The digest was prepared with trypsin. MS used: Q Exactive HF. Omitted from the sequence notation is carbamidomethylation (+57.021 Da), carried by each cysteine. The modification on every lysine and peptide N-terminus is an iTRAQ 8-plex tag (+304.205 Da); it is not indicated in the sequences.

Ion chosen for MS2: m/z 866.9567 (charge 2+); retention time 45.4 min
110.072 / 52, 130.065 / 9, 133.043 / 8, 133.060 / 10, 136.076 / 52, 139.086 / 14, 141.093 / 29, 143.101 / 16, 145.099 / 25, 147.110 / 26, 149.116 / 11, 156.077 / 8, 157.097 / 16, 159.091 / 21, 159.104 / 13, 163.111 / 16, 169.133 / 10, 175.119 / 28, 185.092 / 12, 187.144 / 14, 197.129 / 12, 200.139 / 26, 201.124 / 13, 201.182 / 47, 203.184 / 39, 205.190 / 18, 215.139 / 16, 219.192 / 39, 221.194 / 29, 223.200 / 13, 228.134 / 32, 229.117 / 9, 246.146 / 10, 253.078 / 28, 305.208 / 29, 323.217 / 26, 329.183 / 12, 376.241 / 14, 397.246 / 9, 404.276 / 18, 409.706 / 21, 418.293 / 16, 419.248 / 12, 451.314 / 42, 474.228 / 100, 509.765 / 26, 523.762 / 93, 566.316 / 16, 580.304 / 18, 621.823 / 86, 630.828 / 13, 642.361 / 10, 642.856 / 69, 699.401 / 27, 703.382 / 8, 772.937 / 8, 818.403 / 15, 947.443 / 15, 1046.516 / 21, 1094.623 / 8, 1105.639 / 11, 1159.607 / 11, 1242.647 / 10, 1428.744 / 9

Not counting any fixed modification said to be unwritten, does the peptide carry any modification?
None.

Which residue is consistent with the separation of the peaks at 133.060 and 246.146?
gap=113.086; residue=leucine or isoleucine (L/I); residue mass=113.084

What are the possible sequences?
NFHDEVITINLN
ID confidence: 99%

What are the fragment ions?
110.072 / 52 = imm. H, 130.065 / 9 = none, 133.043 / 8 = none, 133.060 / 10 = y1, 136.076 / 52 = none, 139.086 / 14 = none, 141.093 / 29 = none, 143.101 / 16 = none, 145.099 / 25 = none, 147.110 / 26 = none, 149.116 / 11 = none, 156.077 / 8 = none, 157.097 / 16 = none, 159.091 / 21 = none, 159.104 / 13 = none, 163.111 / 16 = none, 169.133 / 10 = none, 175.119 / 28 = none, 185.092 / 12 = none, 187.144 / 14 = none, 197.129 / 12 = none, 200.139 / 26 = none, 201.124 / 13 = none, 201.182 / 47 = none, 203.184 / 39 = none, 205.190 / 18 = none, 215.139 / 16 = none, 219.192 / 39 = none, 221.194 / 29 = none, 223.200 / 13 = none, 228.134 / 32 = y2-H2O, 229.117 / 9 = y2-NH3, 246.146 / 10 = y2, 253.078 / 28 = none, 305.208 / 29 = none, 323.217 / 26 = none, 329.183 / 12 = int TIN, 376.241 / 14 = none, 397.246 / 9 = none, 404.276 / 18 = none, 409.706 / 21 = none, 418.293 / 16 = none, 419.248 / 12 = b1, 451.314 / 42 = none, 474.228 / 100 = none, 509.765 / 26 = none, 523.762 / 93 = b6^2+, 566.316 / 16 = b2, 580.304 / 18 = b7^2+, 621.823 / 86 = b8-H2O^2+, 630.828 / 13 = b8^2+, 642.361 / 10 = none, 642.856 / 69 = none, 699.401 / 27 = none, 703.382 / 8 = b3, 772.937 / 8 = none, 818.403 / 15 = b4, 947.443 / 15 = b5, 1046.516 / 21 = b6, 1094.623 / 8 = none, 1105.639 / 11 = none, 1159.607 / 11 = b7, 1242.647 / 10 = b8-H2O, 1428.744 / 9 = none

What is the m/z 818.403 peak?
m/z 818.403 is b4: the first 4 residues (NFHD), charge 1+.

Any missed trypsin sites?
No, none.

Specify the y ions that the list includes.
y1 and y2.